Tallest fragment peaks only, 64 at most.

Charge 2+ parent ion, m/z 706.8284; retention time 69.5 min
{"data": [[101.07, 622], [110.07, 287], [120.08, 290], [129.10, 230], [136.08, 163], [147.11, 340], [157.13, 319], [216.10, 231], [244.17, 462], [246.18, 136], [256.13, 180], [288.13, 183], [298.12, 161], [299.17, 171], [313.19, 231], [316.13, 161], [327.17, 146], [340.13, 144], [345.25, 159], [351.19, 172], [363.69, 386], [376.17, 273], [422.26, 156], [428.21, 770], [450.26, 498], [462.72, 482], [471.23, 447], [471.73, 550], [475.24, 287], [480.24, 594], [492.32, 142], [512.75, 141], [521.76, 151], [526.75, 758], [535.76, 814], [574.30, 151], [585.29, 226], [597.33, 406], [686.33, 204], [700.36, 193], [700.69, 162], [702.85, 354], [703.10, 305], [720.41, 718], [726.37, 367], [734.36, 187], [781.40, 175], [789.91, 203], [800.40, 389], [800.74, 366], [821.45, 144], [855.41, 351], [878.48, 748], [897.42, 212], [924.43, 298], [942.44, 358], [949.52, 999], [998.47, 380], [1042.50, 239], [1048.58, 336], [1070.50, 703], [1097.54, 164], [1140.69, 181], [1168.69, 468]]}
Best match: EWVTYEISEEK
ID confidence: 90%
Elemental formula: C64H93N13O23
Monoisotopic mass: 1411.6507 Da
Precursor error: -6.0 ppm
Explained intensity: 10%
Cleavages seen: 5 of 10
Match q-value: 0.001
Protein: Thiosulfate sulfurtransferase/rhodanese-like domain-containing protein 3 (Tstd3, Q9D0B5)
Protein positions: 144-154
Observed mass: 1411.642 Da
Order not shown by the fragments: E1-W2, E6-E10
Assignments:
129.10,y1-H2O
136.08,Y immonium
147.11,y1
288.13,a2
298.12,b2-H2O
316.13,b2
734.36,y6
897.42,y7
998.47,y8
1097.54,y9
Probable second peptide in the scan: RGHVFEESQVAGTPMFVVK, 3+, precursor 706.70. Ions: y2 246.18, y3 345.25, b3 351.19, b4 450.26, y4 492.32, b5 597.33, y6 720.41, b6 726.37, y7 821.45, b7 855.41, y8 878.48, b8 942.44, y9 949.52, y10 1048.58, b9 1070.50

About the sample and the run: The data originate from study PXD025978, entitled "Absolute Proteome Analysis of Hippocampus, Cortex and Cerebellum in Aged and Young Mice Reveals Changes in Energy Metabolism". In terms of species, the sample is from Mus musculus. The sample: strain: C57BL/10J; extract: SDS lysate, MED FASP LysC and trypsin digest. The digestion used trypsin. Recorded with HCD fragmentation (instrument: Q Exactive HF).